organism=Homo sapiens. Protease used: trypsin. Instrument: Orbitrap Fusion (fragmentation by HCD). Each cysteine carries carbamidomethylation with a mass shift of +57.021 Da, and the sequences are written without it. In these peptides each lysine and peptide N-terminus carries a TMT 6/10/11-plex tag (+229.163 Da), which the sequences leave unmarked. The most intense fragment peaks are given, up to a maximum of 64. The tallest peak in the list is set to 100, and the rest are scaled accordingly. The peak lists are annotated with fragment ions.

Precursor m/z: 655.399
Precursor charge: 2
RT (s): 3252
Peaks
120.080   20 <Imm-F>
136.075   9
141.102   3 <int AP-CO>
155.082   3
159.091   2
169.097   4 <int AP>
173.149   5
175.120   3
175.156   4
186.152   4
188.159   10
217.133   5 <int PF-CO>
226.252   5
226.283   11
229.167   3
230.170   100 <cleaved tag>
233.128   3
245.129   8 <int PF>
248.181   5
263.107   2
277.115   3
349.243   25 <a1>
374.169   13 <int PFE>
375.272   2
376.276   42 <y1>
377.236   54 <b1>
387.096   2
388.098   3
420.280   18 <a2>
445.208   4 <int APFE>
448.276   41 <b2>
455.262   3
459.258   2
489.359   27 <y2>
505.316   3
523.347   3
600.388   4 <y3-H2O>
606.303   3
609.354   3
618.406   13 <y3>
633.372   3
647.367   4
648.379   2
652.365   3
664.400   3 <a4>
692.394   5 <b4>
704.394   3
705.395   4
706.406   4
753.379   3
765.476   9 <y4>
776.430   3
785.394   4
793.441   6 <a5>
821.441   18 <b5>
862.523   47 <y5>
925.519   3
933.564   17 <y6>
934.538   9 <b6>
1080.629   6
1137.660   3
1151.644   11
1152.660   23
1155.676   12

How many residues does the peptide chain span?
It has 7 residues.

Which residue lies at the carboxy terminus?
Lysine (K)

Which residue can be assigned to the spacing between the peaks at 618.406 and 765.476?
The gap comes to 147.070. The residue that fits is phenylalanine (F), residue mass 147.068.

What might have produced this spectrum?
1. FAPFEIK [high]